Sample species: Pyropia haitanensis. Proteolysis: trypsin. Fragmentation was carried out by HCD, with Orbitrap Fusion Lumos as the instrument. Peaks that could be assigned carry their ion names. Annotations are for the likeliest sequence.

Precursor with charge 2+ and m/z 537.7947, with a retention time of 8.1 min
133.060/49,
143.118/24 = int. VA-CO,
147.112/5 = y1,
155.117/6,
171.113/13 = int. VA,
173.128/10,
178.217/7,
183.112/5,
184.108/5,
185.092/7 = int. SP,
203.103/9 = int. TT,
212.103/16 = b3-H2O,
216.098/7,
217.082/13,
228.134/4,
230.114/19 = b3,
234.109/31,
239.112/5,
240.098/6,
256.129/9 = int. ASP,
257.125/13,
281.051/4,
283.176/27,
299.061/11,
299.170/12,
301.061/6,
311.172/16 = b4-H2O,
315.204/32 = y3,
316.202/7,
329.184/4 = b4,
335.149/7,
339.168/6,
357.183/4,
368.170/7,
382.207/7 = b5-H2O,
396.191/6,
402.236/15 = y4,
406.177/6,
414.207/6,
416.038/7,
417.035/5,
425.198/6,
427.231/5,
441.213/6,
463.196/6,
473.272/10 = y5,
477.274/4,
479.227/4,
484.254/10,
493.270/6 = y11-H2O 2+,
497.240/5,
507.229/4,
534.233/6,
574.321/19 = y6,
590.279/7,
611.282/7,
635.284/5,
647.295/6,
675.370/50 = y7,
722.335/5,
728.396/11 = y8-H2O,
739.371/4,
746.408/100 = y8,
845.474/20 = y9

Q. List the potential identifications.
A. {"AGTVATTASPAK": 0.99}